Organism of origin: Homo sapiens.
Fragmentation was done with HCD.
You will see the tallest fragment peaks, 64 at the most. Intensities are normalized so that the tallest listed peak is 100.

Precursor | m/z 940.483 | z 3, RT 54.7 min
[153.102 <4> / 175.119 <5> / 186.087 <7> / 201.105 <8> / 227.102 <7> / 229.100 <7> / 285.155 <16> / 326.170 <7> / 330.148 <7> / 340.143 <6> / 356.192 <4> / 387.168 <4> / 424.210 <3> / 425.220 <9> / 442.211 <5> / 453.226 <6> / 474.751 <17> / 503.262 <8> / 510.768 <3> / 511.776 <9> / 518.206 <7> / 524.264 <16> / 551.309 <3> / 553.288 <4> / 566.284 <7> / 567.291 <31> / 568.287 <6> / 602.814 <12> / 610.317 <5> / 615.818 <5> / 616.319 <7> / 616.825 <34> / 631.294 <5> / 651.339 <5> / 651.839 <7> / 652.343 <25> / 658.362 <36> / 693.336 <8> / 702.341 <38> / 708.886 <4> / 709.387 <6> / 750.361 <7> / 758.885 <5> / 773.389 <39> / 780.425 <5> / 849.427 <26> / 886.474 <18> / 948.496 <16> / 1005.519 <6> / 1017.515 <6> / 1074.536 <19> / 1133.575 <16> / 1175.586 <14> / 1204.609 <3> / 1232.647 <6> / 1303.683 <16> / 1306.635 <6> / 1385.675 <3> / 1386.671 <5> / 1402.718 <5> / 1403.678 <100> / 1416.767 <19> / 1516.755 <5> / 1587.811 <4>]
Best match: MAHIAPEVVGQVAIPMTGMIN(deam)GNQAIR, confident, 99%
PTMs: deamidation on N21; Calculated mass: 2818.4292 Da; Matched intensity: 86%; Protein match: Bcl-2-like protein 15 (BCL2L15, Q5TBC7); Organism: Homo sapiens; Observed mass: 2818.427 Da; Stretches of unproven order: M1-H3, P6-E7, P15-M16, G22-I26
Fragment ions: 1403.678 y13+; 773.389 y7+; 702.341 y13++; 658.362 y6+; 616.825 b12++; 567.291 b11++; 849.427 b8+; 652.343 b13++; 1416.767 b14+; 1074.536 y10+; 886.474 y8+; 474.751 b9++; 1303.683 b13+; 948.496 b9+; 524.264 b5+; 1133.575 b11+; 285.155 int(VGQ); 1175.586 y11+; 425.220 b8++; 503.262 b10++; 693.336 y13-H2O++; 201.105 int(PM-CO); 186.087 int(GQ); 330.148 int(PMT); 229.100 int(PM); 326.170 int(PEV); 750.361 b7+; 518.206 int(PMTGM); 227.102 int(PE); 1232.647 b12+; 340.143 b3+; 453.226 b4+; 1005.519 b10+; 1017.515 y9+; 758.885 y14++; 631.294 int(PMTGMI); 175.119 y1+; 610.317 int(PEVVGQ); 1386.671 y13-H2O+ isotope; 1516.755 y14+; 356.192 int(GQVA); 387.168 int(PMTG); 708.886 b14++; 1385.675 y13-H2O+